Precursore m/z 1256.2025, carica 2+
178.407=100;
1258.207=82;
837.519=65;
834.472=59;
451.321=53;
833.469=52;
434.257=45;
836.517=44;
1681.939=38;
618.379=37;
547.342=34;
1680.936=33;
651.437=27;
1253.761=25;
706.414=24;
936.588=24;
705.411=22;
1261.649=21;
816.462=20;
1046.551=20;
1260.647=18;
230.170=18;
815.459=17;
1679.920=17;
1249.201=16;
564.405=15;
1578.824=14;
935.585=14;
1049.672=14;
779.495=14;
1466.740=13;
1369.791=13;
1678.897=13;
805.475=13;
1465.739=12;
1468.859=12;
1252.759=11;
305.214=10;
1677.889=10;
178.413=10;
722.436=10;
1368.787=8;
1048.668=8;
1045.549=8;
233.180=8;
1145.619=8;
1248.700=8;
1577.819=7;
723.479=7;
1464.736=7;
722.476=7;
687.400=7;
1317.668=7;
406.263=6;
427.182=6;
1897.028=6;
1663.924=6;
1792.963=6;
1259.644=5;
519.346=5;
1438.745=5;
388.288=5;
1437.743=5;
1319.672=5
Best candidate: [TMTpro]-ELASQPDVDGFLVGGASLK[TMTpro]
Probability correct: 99%
Modified residues: a TMTpro tag on the N-terminus and a TMTpro tag on K19 | Bonds covered: 15 of 18 | Protein: Triosephosphate isomerase (TPI1, P60174) | Position in protein: 220-238 | Measured neutral mass: 2510.390 Da
Assignments:
| m/z | ion |
|---|---|
| 451.32 | y1 |
| 833.47 | b5 |
| 434.26 | b1 |
| 836.52 | y6 |
| 618.38 | b3 |
| 547.34 | b2 |
| 651.44 | y3 |
| 705.41 | b4 |
| 815.46 | b5-H2O |
| 564.41 | y2 |
| 935.59 | y7 |
| 779.50 | y5 |
| 805.48 | a5 |
| 1252.76 | y10 |
| 305.21 | whole tag |
| 1048.67 | y8 |
| 1045.55 | b7 |
| 722.48 | y4 |
| 687.40 | b4-H2O |
| 406.26 | a1 |
| 427.18 | int. PDVD |
| 1259.64 | b9 |
| 519.35 | a2 |

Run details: The sample was taken from Homo sapiens. The digest was prepared with trypsin. Mass spectrometer: Orbitrap Fusion Lumos. Fragmentation method: HCD.